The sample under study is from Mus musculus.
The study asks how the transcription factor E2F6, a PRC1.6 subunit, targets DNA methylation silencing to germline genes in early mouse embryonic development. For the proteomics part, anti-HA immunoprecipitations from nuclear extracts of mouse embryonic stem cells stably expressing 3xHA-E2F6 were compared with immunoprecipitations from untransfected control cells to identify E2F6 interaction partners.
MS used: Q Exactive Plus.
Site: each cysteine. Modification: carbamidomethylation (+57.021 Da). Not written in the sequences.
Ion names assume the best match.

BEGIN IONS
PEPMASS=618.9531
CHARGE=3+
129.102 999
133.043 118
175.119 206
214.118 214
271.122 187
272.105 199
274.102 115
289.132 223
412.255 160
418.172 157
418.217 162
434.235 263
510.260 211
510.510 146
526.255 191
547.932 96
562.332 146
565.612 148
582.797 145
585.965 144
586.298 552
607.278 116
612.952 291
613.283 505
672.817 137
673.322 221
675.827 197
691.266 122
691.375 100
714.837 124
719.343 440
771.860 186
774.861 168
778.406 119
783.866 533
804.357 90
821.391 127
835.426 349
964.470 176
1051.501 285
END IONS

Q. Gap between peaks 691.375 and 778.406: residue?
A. The step is 87.031; serine (S) has residue mass 87.032 and matches it.

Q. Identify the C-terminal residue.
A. It is arginine (R).

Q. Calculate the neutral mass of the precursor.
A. (m/z − 1.00728) × 3 = 1853.837 Da.

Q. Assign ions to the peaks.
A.
y1+	175.119
y4+	434.235
y5+	562.332
y6+	691.375
y7+	778.406
y8+	835.426
y8++	418.217
y9+	964.470
y10+	1051.501
y10++	526.255
y11++	582.797
y13++	675.827
y14++	719.343
y15++	783.866
y16+++	565.612
b2+	289.132
b3+	418.172
b6+	691.266
b7+	804.357
y15-H2O++	774.861
b2-H2O+	271.122
b2-NH3+	272.105
a1+	133.043
precursor-H2O+++	612.952
precursor-NH3+++	613.283
int. ESG	274.102

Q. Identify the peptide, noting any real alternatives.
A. CKESGELSEGSEKTSAR (secure, 99%)